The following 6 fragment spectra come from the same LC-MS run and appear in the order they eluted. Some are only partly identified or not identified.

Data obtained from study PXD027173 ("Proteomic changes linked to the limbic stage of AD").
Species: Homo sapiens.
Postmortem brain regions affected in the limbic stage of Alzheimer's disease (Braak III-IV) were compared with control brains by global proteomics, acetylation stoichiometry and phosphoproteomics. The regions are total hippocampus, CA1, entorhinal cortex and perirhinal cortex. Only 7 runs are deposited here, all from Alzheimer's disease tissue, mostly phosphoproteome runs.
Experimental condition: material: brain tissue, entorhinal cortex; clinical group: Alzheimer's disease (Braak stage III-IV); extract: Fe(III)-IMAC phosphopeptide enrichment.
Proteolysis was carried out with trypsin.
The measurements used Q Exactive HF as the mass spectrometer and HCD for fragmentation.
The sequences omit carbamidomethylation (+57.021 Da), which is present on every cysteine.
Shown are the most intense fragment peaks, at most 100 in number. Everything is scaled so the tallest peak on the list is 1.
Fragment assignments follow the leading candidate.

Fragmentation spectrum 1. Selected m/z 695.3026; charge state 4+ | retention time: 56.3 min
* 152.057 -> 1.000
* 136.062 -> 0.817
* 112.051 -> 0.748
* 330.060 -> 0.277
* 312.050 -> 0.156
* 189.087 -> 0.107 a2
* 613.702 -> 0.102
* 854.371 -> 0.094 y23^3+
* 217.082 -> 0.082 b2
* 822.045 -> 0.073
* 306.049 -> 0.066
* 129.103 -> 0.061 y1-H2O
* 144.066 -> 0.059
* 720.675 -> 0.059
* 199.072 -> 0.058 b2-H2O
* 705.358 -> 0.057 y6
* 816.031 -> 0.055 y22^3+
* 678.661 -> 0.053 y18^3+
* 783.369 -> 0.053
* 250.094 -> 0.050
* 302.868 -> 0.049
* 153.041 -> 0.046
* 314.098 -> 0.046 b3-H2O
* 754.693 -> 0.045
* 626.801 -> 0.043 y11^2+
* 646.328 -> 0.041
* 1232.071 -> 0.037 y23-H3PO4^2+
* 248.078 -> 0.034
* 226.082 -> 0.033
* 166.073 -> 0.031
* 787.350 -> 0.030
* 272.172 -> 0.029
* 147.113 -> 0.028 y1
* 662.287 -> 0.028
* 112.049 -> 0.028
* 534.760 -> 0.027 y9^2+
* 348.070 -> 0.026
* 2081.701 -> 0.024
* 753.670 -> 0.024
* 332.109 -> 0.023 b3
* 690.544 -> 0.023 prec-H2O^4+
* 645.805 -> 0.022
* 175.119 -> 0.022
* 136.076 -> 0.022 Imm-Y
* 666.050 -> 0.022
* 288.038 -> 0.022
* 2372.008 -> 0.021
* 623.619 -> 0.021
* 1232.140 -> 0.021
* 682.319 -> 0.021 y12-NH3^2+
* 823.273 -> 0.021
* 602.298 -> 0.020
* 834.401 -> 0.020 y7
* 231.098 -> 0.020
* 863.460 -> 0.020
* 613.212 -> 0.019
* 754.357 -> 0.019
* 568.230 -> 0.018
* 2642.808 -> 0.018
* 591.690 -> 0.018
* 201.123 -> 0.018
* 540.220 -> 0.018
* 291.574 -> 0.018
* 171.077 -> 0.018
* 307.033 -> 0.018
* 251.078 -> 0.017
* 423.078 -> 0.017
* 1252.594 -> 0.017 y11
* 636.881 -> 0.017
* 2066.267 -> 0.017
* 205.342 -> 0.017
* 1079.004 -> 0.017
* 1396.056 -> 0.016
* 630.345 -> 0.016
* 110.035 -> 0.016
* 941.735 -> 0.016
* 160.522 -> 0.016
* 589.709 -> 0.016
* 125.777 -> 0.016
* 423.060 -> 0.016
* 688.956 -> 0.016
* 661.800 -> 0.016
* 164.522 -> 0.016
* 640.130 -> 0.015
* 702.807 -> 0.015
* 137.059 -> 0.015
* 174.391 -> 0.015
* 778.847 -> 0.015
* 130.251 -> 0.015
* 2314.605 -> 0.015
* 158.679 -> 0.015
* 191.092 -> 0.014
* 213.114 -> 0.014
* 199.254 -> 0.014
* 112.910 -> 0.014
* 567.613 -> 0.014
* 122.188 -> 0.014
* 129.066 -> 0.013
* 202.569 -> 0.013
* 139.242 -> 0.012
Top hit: DTDSTGS[+79.9663]PDRDGIQPSPHEPPYNSK via the M+1 peak
How sure: 65%
Alternative assignments: DTDS[+79.9663]TGSPDRDGIQPSPHEPPYNSK via the M+1 peak (prob. 15%); DTDST[+79.9663]GSPDRDGIQPSPHEPPYNSK via the M+1 peak (prob. 10%)
The site of the modification is ambiguous.

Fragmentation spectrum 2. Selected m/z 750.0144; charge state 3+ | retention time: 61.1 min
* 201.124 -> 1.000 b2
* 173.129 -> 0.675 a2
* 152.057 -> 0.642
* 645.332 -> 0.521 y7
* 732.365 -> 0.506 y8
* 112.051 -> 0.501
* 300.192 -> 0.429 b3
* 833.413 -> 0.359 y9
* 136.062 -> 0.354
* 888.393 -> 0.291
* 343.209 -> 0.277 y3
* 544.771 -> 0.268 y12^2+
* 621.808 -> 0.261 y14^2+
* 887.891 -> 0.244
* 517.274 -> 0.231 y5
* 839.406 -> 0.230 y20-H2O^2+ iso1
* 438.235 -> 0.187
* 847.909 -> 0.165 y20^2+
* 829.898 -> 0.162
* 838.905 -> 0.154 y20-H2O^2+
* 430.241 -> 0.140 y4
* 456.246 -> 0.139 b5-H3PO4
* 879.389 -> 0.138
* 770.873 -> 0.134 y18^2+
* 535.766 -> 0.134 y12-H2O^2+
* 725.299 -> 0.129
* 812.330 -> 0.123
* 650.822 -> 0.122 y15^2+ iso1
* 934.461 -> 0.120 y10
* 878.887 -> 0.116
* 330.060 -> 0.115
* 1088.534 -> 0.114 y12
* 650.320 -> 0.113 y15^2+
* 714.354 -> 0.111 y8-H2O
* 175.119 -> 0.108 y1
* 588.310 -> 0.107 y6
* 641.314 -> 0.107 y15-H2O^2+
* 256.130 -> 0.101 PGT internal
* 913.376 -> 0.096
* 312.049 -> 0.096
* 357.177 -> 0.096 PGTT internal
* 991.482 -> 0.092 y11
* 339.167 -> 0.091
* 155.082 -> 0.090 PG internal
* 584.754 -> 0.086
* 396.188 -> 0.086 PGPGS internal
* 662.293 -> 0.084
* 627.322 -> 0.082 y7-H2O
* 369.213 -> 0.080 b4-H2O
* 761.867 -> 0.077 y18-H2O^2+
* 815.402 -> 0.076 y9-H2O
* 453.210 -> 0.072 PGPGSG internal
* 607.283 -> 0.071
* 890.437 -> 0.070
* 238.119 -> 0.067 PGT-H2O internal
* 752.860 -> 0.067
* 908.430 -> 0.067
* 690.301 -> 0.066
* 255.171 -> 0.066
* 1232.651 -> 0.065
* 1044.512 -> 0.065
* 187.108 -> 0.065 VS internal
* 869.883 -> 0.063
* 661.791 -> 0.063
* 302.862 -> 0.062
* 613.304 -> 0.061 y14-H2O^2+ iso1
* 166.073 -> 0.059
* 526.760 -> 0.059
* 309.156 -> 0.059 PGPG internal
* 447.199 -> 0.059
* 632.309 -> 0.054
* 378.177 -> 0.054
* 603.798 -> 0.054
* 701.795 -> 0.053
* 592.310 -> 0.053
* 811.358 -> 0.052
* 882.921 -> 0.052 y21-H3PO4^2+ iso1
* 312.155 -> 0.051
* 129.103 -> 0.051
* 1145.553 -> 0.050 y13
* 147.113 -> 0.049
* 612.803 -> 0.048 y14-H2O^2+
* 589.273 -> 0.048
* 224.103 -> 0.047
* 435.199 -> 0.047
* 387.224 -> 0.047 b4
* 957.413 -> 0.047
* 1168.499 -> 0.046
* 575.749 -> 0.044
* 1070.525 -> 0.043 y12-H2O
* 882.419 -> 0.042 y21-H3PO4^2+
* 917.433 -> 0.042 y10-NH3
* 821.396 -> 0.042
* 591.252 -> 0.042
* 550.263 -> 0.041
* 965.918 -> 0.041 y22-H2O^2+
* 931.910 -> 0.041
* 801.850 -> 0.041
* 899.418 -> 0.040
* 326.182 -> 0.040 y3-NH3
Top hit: TVVSS[+79.9663]PGPGSGPGPGTTSGASSPAR
How sure: 70%
Alternative assignments: TVVSSPGPGS[+79.9663]GPGPGTTSGASSPAR (prob. 25%)
The site of the modification is ambiguous.

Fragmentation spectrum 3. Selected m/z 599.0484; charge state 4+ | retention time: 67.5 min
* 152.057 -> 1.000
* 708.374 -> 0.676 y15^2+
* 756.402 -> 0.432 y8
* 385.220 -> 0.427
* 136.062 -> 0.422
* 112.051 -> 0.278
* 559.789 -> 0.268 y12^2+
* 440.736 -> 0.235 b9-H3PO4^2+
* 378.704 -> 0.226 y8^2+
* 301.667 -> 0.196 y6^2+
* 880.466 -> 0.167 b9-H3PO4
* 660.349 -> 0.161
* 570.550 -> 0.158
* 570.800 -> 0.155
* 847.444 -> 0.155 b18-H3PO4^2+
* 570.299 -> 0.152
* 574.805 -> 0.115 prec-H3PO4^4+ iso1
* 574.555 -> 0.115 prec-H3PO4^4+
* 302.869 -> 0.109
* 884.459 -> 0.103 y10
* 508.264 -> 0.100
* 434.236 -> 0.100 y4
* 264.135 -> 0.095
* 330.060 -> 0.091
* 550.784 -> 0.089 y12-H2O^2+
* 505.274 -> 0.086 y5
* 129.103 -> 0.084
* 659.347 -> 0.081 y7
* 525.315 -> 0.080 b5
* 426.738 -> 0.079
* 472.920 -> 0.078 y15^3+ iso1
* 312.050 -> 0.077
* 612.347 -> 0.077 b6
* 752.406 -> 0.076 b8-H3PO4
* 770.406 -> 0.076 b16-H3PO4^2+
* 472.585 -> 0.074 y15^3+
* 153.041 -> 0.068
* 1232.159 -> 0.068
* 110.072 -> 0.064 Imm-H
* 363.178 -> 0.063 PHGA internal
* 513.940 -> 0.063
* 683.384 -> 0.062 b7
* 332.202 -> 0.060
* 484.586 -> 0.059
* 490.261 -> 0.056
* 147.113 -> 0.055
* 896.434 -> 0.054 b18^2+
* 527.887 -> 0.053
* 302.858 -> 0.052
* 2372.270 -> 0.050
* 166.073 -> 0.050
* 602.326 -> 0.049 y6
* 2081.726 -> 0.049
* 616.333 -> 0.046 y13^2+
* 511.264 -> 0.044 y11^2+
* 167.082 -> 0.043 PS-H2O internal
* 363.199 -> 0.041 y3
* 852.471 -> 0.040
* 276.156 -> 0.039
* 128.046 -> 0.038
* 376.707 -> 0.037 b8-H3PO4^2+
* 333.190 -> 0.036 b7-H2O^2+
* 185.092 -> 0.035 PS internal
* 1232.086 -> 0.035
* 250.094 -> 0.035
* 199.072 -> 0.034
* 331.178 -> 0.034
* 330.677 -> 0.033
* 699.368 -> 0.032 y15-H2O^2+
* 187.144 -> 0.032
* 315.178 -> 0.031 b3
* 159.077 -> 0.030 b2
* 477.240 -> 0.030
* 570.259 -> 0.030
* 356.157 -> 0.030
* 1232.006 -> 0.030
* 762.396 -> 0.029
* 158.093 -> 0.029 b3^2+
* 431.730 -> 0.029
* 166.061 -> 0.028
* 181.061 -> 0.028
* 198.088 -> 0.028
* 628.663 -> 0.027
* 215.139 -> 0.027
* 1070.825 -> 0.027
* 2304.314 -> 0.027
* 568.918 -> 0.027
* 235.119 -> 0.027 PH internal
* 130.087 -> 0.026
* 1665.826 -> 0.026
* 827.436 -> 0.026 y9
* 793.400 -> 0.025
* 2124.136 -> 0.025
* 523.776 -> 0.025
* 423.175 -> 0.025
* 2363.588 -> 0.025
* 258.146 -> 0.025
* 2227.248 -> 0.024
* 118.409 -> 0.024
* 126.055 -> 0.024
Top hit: ASRPLSAS[+79.9663]QPSLPHGAPGPAASTR
How sure: 98%

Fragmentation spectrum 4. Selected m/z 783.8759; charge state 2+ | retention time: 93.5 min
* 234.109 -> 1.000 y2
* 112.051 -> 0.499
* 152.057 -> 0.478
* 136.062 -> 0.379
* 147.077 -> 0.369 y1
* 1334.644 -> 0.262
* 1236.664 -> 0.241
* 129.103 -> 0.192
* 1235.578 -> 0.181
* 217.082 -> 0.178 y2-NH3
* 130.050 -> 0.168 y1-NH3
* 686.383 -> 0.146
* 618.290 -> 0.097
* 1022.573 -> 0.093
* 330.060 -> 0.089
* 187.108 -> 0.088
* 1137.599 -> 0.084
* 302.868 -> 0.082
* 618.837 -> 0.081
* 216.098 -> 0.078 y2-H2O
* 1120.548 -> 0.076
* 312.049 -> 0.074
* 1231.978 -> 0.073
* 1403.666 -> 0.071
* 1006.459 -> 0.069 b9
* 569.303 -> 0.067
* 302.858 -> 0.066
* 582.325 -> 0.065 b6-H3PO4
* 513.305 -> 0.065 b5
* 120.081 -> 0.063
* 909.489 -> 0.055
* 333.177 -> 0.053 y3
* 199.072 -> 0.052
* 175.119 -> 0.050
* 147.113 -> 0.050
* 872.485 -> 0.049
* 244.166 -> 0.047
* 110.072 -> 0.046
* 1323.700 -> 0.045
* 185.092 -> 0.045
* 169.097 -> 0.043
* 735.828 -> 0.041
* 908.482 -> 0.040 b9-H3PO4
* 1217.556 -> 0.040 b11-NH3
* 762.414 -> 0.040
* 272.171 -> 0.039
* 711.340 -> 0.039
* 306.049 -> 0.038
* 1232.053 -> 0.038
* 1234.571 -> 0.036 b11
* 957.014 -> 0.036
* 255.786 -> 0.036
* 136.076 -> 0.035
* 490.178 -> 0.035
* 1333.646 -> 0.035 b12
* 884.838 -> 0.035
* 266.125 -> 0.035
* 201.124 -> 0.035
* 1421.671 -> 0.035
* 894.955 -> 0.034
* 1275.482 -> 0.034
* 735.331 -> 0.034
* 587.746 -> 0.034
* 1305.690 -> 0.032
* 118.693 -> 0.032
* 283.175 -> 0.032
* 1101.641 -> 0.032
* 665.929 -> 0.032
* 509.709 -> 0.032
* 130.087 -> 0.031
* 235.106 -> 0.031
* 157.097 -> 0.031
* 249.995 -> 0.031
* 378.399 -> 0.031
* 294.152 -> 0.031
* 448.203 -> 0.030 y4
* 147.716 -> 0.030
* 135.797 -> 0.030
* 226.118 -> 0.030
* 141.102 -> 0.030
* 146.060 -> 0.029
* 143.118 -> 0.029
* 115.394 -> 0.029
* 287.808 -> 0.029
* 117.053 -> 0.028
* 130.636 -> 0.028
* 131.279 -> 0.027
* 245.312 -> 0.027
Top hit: KLGDVS[+79.9663]PTQIDVSQ
How sure: 90%
Alternative assignments: KLGDVSPT[+79.9663]QIDVSQ (prob. 5%)
The site of the modification is ambiguous.

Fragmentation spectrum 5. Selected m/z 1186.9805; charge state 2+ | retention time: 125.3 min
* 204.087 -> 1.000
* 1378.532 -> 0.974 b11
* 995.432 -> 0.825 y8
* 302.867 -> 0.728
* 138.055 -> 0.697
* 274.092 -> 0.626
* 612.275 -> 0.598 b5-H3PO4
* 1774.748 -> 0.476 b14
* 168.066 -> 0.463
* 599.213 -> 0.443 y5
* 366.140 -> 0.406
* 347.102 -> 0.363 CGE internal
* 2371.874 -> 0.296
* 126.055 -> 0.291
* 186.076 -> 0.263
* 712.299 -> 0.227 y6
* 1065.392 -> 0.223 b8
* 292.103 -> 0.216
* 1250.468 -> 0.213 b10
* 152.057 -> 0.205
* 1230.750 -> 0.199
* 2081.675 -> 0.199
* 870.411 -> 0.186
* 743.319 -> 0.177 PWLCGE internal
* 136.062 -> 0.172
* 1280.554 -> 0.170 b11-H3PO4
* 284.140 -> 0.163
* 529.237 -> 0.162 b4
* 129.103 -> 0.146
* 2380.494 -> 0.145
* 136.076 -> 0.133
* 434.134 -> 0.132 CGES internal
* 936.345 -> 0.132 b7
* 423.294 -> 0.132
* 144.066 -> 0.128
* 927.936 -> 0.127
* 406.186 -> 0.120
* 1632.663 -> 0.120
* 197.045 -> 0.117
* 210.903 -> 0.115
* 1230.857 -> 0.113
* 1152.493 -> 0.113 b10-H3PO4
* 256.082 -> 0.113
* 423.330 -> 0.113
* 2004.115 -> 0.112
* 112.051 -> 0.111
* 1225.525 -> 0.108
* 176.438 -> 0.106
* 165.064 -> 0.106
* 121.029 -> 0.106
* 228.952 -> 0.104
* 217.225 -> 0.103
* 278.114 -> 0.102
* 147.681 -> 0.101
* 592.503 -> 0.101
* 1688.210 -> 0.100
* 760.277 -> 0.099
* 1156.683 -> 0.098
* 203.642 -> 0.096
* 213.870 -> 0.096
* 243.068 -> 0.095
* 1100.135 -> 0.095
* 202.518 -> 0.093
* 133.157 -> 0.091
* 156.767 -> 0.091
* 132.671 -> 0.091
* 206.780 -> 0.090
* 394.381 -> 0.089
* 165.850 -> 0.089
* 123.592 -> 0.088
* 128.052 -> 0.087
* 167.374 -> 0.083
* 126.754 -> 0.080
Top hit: RNEET[+79.9663]PEEGQQPWLCGESF
How sure: 90%

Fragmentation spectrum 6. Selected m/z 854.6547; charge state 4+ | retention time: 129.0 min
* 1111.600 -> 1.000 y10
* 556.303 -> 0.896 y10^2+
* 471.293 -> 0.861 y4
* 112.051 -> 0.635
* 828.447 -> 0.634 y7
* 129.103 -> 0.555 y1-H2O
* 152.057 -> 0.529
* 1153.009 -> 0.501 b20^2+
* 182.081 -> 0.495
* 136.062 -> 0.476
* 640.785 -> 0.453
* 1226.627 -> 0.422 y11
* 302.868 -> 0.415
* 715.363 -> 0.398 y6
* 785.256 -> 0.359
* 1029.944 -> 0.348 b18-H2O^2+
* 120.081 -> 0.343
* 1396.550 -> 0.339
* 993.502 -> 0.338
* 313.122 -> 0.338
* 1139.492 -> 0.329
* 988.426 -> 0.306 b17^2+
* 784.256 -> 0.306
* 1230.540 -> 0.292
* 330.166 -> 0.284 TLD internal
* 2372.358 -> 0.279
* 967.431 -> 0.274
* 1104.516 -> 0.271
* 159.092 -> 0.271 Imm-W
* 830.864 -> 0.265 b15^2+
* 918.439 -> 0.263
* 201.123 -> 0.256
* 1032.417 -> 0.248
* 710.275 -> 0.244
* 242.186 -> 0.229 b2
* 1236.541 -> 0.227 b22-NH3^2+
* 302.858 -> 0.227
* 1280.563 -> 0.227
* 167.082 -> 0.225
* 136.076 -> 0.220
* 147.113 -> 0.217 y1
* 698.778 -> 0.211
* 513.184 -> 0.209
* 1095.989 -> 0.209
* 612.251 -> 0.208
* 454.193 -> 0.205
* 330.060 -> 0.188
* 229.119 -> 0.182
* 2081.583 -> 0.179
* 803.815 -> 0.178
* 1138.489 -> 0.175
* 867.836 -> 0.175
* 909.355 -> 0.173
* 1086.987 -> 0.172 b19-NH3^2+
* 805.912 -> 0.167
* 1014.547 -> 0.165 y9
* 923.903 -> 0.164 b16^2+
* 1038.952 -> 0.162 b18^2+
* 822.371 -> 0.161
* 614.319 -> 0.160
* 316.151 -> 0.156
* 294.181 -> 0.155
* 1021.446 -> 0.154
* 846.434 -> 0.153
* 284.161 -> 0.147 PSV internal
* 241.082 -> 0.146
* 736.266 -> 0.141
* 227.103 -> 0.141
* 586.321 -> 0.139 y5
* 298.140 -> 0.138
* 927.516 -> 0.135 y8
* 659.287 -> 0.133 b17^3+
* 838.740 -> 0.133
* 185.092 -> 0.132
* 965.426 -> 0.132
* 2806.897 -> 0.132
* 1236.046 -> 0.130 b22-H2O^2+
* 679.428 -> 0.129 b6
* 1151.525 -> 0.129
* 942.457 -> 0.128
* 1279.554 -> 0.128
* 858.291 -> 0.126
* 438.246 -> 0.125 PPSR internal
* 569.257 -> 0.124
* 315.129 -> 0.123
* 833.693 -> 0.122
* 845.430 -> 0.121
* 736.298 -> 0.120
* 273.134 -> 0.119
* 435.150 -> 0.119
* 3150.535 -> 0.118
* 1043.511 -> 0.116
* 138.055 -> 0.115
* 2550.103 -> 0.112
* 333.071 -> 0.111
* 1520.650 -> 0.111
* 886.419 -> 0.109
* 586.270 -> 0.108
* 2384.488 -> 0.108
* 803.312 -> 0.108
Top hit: LKPPSRPS[+79.9663]PDSSESDWETLDPSVLEDPNLK
How sure: 80%
Alternative assignments: LKPPSRPSPDS[+79.9663]SESDWETLDPSVLEDPNLK (prob. 10%); LKPPSRPSPDSS[+79.9663]ESDWETLDPSVLEDPNLK (prob. 5%)
The site of the modification is ambiguous.